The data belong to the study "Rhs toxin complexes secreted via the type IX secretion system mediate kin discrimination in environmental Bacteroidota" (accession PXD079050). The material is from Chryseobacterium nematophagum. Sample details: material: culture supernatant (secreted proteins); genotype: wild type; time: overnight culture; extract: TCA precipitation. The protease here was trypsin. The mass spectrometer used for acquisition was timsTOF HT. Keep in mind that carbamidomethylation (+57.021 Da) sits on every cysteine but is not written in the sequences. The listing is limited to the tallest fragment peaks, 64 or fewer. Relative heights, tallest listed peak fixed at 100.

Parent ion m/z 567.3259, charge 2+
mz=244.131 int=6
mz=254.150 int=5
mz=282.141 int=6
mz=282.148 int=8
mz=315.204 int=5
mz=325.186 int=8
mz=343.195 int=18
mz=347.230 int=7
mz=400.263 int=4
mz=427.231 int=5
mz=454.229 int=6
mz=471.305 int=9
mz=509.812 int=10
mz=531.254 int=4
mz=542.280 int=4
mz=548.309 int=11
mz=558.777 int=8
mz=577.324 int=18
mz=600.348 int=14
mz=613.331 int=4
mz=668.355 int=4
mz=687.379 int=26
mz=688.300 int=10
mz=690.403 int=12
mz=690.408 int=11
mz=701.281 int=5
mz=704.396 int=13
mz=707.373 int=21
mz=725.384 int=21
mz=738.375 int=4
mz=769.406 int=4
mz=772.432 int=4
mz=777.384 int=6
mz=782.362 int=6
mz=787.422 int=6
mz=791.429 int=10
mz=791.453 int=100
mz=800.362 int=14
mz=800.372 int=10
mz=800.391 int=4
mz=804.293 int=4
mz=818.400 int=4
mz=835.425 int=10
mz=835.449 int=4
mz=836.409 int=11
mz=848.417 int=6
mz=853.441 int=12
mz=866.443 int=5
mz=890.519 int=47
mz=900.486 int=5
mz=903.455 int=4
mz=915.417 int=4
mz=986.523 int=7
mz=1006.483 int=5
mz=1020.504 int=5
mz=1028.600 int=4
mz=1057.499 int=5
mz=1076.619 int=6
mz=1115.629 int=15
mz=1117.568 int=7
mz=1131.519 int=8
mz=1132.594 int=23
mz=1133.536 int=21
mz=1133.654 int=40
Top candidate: DKVTITELSK, very high, 99%
PTMs: none; Formula: C49H88N12O18; Monoisotopic mass: 1132.6340 Da; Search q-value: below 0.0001; Residues whose order the peaks leave open: T6-E7, L8-K10
Interpreted peaks: 244.131 b2 | 315.204 a3 | 325.186 b3-H2O | 343.195 b3 | 347.230 y3 | 509.812 y9++ | 577.324 y5 | 690.403 y6 | 769.406 b7-H2O | 787.422 b7 | 791.453 y7 | 890.519 y8